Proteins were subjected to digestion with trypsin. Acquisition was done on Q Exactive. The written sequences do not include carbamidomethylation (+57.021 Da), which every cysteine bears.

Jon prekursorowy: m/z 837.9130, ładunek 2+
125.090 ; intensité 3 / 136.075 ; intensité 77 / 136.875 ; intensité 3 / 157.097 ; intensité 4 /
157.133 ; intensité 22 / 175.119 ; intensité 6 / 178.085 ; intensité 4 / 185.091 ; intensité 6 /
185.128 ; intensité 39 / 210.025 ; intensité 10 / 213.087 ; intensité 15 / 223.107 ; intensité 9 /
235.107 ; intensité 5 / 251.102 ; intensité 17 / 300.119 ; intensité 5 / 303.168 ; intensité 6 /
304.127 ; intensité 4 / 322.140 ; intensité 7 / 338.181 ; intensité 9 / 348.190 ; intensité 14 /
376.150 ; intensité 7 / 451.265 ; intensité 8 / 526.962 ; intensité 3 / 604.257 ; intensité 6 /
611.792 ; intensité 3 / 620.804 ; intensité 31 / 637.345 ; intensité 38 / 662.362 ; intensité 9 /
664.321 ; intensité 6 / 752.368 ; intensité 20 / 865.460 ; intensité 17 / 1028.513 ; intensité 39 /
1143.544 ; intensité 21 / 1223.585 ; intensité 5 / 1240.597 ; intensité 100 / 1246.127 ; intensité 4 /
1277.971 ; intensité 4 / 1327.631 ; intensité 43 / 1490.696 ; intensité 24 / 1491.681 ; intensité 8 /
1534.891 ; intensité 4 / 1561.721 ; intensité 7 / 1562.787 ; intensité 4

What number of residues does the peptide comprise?
13 residues.

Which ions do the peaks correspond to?
175.119 = y1 +R, 338.181 = y2 +Y, 451.265 = y3 +L, 637.345 = y4 +W, 752.368 = y5 +D, 865.460 = y6 +L, 1028.513 = y7 +Y, 1143.544 = y8 +D, 1240.597 = y9 +P, 620.804 = y9 2+, 1327.631 = y10 +S, 664.321 = y10 2+, 1490.696 = y11 +Y, 1561.721 = y12 +A, 185.128 = b2 +IA, 348.190 = b3 +Y, 1223.585 = y9-NH3, 611.792 = y9-H2O 2+, 157.133 = a2, 157.097 = SP-CO internal, 185.091 = SP internal, 213.087 = PD internal, 223.107 = YS-CO internal, 235.107 = AY internal, 251.102 = YS internal, 300.119 = SPD internal, 304.127 = AYS-H2O internal, 322.140 = AYS internal, 376.150 = PDY internal, 604.257 = PDYLD internal, 136.075 = imm. Y

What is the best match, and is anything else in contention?
1) IAYSPDYLDWLYR (confidence 99%)

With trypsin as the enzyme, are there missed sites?
Zero.

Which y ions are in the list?
y1, y2, y3, y4, y5, y6, y7, y8, y9, y10, y11 and y12.

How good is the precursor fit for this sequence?
The computed m/z is 837.9118; the error is therefore +1.5 ppm.

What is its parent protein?
Mitochondrial SSU ribosomal protein (ECC02_002768, A0A7J6YC73, Trypanosoma cruzi), residues 79 to 91 (not unique: other genes encoding it, 2).